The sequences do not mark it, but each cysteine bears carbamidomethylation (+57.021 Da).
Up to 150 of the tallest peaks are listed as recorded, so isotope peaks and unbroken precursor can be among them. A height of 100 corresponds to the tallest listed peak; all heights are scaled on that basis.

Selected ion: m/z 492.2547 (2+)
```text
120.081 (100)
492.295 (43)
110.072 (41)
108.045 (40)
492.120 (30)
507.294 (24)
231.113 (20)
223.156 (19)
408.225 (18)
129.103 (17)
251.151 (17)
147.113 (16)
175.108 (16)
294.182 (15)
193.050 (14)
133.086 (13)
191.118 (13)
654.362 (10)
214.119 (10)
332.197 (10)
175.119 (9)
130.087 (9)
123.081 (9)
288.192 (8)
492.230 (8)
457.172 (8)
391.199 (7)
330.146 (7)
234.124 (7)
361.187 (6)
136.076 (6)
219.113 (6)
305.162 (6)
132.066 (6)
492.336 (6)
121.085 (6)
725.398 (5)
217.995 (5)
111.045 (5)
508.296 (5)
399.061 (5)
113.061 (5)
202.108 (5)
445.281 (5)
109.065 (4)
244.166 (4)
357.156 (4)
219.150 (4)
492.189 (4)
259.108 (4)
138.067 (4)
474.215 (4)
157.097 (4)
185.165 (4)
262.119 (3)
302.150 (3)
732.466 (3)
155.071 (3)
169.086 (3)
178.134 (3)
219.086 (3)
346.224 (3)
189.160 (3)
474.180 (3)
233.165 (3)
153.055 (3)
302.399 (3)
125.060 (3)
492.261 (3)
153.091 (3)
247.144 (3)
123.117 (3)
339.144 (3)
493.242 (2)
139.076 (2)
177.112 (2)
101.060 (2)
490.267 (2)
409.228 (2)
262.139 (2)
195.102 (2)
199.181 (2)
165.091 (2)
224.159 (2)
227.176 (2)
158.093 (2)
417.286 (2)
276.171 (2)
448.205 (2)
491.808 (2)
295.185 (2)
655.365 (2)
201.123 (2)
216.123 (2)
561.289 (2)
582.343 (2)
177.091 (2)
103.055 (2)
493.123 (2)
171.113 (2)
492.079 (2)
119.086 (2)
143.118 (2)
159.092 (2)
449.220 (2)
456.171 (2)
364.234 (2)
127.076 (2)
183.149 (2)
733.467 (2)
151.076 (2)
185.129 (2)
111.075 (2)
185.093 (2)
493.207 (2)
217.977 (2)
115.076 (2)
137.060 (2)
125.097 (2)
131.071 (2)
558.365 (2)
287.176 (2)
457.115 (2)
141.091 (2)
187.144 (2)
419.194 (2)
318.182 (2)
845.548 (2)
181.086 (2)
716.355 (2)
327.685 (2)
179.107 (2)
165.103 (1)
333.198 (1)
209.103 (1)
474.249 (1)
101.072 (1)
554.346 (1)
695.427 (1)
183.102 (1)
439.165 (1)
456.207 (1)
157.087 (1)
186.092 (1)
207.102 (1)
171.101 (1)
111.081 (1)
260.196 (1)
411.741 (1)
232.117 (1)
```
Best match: (pyro)-QFAFVNFK
Estimated confidence: high
Molecular formula: C50H66N10O11
Monoisotopic mass: 982.4913 Da
Precursor error: +3.7 ppm
Protein: RNA-binding protein 7 (RBM7, Q9Y580)
Protein's organism: Homo sapiens
Neutral mass: 982.495 Da
Labelled peaks: imm(Q) = 101.07, imm(F) = 120.08, imm(F) M+1 = 121.09, y1-H2O = 129.10, y1-NH3 = 130.09, y1 = 147.11, a2 = 231.11, a2 M+1 = 232.12, b2 = 259.11, y2-H2O = 276.17, y2 = 294.18, y2 M+1 = 295.19, a3 = 302.15, internal-AFV = 318.18, y5^2+ = 327.69, b3 = 330.15, internal-FVN = 361.19, y3-NH3 = 391.20, y3 = 408.23, y3 M+1 = 409.23, y4-NH3 = 490.27, y4 = 507.29, y4 M+1 = 508.30, y5 = 654.36, y5 M+1 = 655.37, y6 = 725.40

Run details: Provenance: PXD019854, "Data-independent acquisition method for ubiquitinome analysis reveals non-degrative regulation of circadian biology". Sample: Homo sapiens. Recorded for this sample: strain: U2OS; material: cells; treatment: MG132 (proteasome inhibitor); dose: 10 µM; time: 4 h; medium: DMEM with 10% fetal bovine serum; extract: diGly (K-ε-GG) antibody enrichment; fraction: pool P1. Peptides were produced with trypsin as the protease. Instrument: Q Exactive; fragmentation: HCD.